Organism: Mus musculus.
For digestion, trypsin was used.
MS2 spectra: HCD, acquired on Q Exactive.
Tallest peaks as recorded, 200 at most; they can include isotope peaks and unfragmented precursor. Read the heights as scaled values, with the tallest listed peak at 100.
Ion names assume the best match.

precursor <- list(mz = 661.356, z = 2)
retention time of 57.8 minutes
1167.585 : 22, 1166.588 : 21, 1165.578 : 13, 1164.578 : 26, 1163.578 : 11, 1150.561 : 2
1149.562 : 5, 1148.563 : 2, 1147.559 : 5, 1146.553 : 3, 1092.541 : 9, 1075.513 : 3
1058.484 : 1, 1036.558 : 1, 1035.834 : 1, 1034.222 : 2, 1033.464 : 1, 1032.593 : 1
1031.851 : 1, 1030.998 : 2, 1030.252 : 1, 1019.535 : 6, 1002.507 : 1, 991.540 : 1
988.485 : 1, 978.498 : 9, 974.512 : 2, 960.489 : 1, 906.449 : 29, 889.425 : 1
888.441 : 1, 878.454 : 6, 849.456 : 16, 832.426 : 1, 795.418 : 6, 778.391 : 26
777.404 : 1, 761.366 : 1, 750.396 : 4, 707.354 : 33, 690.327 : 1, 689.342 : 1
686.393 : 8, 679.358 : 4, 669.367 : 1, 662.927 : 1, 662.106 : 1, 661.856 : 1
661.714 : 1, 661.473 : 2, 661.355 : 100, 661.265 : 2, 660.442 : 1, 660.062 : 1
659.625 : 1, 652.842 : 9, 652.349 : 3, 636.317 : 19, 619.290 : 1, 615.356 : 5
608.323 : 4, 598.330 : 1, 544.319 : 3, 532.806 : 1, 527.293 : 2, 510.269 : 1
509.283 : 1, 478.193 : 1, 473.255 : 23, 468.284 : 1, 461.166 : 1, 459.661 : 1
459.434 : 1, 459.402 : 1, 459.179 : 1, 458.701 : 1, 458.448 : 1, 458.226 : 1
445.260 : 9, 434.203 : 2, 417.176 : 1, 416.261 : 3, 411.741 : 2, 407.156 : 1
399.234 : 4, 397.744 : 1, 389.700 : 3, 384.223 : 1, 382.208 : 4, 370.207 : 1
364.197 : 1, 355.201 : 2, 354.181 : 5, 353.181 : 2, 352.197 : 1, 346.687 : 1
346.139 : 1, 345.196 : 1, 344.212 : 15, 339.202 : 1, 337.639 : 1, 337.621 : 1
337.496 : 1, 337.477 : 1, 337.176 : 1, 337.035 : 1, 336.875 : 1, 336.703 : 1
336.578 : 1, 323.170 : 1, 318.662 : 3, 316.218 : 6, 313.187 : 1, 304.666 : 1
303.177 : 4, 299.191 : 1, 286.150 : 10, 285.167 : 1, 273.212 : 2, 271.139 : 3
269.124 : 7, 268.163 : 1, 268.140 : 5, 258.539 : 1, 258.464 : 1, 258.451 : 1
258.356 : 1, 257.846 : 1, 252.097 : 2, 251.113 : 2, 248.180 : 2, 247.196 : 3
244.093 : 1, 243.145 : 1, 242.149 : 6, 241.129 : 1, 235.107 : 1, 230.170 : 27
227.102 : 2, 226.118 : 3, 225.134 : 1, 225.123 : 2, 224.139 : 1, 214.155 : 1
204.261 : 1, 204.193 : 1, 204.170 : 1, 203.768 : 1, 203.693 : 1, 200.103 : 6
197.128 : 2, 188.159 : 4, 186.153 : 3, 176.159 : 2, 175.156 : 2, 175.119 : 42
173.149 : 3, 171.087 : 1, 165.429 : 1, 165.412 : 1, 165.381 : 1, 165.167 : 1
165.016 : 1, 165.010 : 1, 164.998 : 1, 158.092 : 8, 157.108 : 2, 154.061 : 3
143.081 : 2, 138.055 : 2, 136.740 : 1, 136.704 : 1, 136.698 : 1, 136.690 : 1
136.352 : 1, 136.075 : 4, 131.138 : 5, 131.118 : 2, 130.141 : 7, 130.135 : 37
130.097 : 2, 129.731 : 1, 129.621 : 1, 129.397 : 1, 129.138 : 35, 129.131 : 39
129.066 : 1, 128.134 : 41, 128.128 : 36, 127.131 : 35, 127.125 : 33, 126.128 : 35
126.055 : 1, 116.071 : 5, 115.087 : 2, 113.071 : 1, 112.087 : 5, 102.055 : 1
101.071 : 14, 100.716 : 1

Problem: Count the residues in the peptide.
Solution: Its length is 9 residues.

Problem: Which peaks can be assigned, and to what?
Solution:
| m/z | ion |
|---|---|
| 175.12 | y1 +R |
| 303.18 | y2 +Q |
| 416.26 | y3 +L |
| 544.32 | y4 +Q |
| 615.36 | y5 +A |
| 686.39 | y6 +A |
| 849.46 | y7 +Y |
| 978.50 | y8 +E |
| 344.21 | b1 +[TMT6plex]-N |
| 473.26 | b2 +E |
| 636.32 | b3 +Y |
| 707.35 | b4 +A |
| 778.39 | b5 +A |
| 906.45 | b6 +Q |
| 1019.54 | b7 +L |
| 157.11 | y1-H2O |
| 158.09 | y1-NH3 |
| 285.17 | y2-H2O |
| 286.15 | y2-NH3 |
| 399.23 | y3-NH3 |
| 527.29 | y4-NH3 |
| 598.33 | y5-NH3 |
| 669.37 | y6-NH3 |
| 832.43 | y7-NH3 |
| 960.49 | y8-H2O |
| 619.29 | b3-NH3 |
| 689.34 | b4-H2O |
| 690.33 | b4-NH3 |
| 761.37 | b5-NH3 |
| 888.44 | b6-H2O |
| 889.43 | b6-NH3 |
| 1002.51 | b7-NH3 |
| 316.22 | a1 |
| 445.26 | a2 |
| 608.32 | a3 |
| 679.36 | a4 |
| 750.40 | a5 |
| 878.45 | a6 |
| 991.54 | a7 |
| 652.35 | precursor-H2O++ |
| 652.84 | precursor-NH3++ |
| 661.36 | precursor++ |
| 115.09 | int. AA-CO |
| 143.08 | int. AA |
| 200.10 | int. AQ |
| 214.16 | int. QL-CO |
| 235.11 | int. YA |
| 242.15 | int. QL |
| 271.14 | int. AAQ |
| 313.19 | int. AQL |
| 370.21 | int. QLQ |
| 384.22 | int. AAQL |
| 434.20 | int. YAAQ |
| 101.07 | immonium Q |
| 102.06 | immonium E |
| 112.09 | immonium R-NH3 |
| 136.08 | immonium Y |
| 230.17 | intact tag |
| 126.13 | reporter |
| 127.13 | reporter |
| 127.13 | reporter |
| 128.13 | reporter |
| 128.13 | reporter |
| 129.13 | reporter |
| 129.14 | reporter |
| 130.14 | reporter |
| 130.14 | reporter |
| 131.14 | reporter |
| 661.86 | precursor++ iso1 |

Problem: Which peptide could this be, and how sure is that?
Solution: [TMT6plex]-NEYAAQLQR, probability 0.99

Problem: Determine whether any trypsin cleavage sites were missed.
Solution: No missed sites.

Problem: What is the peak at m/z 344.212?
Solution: The signal at m/z 344.212 is annotated b1: the first residue (N), charge 1+.

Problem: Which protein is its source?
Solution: Cdc42-interacting protein 4 (Trip10, Q8CJ53), residues 188 to 196.

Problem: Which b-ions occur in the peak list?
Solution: b1, b2, b3, b4, b5, b6 and b7.